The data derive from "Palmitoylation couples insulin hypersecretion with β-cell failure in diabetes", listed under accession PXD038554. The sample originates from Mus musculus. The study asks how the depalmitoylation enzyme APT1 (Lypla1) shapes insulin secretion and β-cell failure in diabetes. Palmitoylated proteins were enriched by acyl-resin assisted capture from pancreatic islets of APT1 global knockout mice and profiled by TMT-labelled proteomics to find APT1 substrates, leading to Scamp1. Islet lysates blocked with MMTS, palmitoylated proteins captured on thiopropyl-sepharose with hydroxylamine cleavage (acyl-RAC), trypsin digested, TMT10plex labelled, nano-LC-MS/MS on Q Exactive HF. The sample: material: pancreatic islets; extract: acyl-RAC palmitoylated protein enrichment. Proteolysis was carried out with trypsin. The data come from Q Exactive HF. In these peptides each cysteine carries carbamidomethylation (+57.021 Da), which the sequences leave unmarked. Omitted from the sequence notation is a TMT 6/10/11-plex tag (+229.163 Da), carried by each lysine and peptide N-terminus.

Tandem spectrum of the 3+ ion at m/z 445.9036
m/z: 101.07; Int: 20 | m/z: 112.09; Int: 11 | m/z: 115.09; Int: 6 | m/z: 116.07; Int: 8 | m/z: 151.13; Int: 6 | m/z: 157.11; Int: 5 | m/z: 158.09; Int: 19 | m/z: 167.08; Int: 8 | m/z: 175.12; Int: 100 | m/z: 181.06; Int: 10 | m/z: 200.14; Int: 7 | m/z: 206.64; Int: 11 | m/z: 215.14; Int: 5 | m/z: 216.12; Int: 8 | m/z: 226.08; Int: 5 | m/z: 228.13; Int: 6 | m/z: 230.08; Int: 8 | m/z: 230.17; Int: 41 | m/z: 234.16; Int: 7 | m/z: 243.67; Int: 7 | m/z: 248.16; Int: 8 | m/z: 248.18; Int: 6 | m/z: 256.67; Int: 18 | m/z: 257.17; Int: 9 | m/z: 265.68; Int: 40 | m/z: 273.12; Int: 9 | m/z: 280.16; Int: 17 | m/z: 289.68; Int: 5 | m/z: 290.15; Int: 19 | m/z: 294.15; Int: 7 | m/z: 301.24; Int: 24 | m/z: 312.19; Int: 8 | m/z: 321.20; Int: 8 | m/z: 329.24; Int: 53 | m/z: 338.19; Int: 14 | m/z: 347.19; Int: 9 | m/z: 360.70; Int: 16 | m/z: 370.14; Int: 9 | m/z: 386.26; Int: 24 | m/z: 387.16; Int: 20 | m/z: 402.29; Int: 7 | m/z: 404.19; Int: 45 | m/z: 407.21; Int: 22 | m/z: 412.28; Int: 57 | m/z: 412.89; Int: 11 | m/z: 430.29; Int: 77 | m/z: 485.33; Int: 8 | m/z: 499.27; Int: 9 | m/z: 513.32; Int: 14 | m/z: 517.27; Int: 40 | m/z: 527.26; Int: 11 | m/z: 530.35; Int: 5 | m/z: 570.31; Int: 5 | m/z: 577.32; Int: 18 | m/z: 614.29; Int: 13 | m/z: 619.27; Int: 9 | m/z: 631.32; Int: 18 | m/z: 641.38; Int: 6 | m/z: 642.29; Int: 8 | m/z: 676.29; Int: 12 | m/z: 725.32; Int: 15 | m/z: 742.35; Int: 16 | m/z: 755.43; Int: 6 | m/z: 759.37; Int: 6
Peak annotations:
175.12 y1
290.15 y2
404.19 y3
517.27 y4
631.32 y5
759.37 y6
329.24 b1
430.29 b2
577.32 b3
157.11 y1-H2O
158.09 y1-NH3
273.12 y2-NH3
387.16 y3-NH3
614.29 y5-NH3
742.35 y6-NH3
412.28 b2-H2O
513.32 b3-CH4SO
641.38 b4-CH4SO
755.43 b5-CH4SO
301.24 a1
402.29 a2
200.14 int(NL-CO)
228.13 int(NL)
230.08 int(ND)
101.07 immonium Q
112.09 immonium R-NH3
230.17 tag ion
ID: VTM[Oxidation]QNLNDR
Est. probability: 0.99
Calculated monoisotopic mass: 1334.6815 Da
Precursor mass error: +5.6 ppm
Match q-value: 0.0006
Observed mass: 1334.689 Da
Residues whose order the peaks leave open: none